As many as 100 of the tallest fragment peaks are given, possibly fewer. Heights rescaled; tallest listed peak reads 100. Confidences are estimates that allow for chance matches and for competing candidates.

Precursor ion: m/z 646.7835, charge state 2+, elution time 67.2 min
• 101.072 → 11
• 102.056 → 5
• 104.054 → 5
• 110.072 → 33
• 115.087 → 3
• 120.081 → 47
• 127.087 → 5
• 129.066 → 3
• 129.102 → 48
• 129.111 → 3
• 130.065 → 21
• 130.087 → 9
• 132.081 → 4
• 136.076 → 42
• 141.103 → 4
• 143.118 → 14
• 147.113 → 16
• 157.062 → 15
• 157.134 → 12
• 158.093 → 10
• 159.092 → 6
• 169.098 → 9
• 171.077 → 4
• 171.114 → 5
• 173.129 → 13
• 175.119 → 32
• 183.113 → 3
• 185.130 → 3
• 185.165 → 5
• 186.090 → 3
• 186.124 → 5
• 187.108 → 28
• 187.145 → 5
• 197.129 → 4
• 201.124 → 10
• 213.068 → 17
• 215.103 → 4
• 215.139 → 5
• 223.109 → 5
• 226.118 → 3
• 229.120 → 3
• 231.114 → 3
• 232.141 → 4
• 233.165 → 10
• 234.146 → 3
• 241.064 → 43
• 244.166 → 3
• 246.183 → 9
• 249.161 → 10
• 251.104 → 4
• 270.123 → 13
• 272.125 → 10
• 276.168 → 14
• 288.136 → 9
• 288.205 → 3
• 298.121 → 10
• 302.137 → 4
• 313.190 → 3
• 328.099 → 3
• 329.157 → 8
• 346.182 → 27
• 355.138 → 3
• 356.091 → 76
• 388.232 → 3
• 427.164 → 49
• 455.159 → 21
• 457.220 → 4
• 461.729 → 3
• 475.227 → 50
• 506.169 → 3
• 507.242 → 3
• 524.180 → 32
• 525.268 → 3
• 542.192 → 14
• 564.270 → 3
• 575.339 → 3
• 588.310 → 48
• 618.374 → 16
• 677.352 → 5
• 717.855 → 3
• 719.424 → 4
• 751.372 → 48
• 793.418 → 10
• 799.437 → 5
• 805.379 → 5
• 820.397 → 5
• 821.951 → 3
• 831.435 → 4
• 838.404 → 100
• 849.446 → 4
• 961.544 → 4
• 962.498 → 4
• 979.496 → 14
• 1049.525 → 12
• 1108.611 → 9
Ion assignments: y1 +R 175.119, y2 +G 232.141, y3 +N 346.182, y4 +E 475.227, y5 +I 588.310, y6 +Y 751.372, y7 +S 838.404, b2 +C[Pyro-carbamidomethyl]P 241.064, b3 +D 356.091, b4 +V 455.159, b5 +S 542.192, y1-NH3 158.093, y3-NH3 329.157, y4-H2O 457.220, y7-H2O 820.397, b5-H2O 524.180, a2 213.068, a3 328.099, a4 427.164, internal VS-H2O 169.098, internal VS 187.108, internal DV 215.103, internal SY-CO 223.109, internal SY 251.104, internal DVS 302.137, immonium E 102.056, immonium Y 136.076
Possible peptides: {"C[Pyro-carbamidomethyl]PDVSYIENGR": 0.75}
Neutral mass: 1291.552 Da

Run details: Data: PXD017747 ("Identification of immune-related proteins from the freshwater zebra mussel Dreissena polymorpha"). Derived from Dreissena polymorpha. Proteins were digested with trypsin. Acquisition instrument: Q Exactive HF.